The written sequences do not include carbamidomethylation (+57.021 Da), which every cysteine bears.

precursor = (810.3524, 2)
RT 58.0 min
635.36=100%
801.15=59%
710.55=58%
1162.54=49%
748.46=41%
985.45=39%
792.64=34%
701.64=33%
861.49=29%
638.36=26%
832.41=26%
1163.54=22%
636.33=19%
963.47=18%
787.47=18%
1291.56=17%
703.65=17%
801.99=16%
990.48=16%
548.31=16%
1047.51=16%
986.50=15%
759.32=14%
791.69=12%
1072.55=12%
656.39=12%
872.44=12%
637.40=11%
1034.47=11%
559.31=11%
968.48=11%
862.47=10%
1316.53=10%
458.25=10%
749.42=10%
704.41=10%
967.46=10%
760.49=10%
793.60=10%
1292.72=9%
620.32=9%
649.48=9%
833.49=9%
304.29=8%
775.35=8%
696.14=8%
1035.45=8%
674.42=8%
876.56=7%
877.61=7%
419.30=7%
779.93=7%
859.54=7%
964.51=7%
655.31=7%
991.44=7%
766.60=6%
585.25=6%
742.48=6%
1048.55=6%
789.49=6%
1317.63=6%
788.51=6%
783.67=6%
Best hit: AEQEN(+0.98)GELLSEDER (prob. 98%)
Mass error: -3.5 ppm
Matched intensity: 61%
Cleavages seen: 11 of 13
Ion assignments: 304.29 y2, 419.30 y3, 548.31 y4, 635.36 y5, 748.46 y6, 861.49 y7, 990.48 y8, 1047.51 y9, 1162.54 y10, 1291.56 y11, 710.55 y12^2, 458.25 b4, 759.32 b7, 872.44 b8, 985.45 b9, 1072.55 b10, 1316.53 b12, 967.46 b9-H2O, 968.48 b9-NH3, 801.15 precursor-H2O^2, 636.33 y5+i, 749.42 y6+i, 862.47 y7+i, 986.50 b9+i, 991.44 y8+i, 1048.55 y9+i, 1163.54 y10+i, 1292.72 y11+i, 1317.63 b12+i

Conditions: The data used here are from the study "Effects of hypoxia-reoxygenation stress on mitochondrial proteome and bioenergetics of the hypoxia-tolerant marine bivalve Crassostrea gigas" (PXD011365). Sample: Magallana gigas. Experimental condition: material: gill mitochondria; extract: phosphoprotein-enriched mitochondrial proteins. The sample was digested using trypsin. Fragmentation type: CID. The fragment scans are low resolution (about ±0.5 m/z).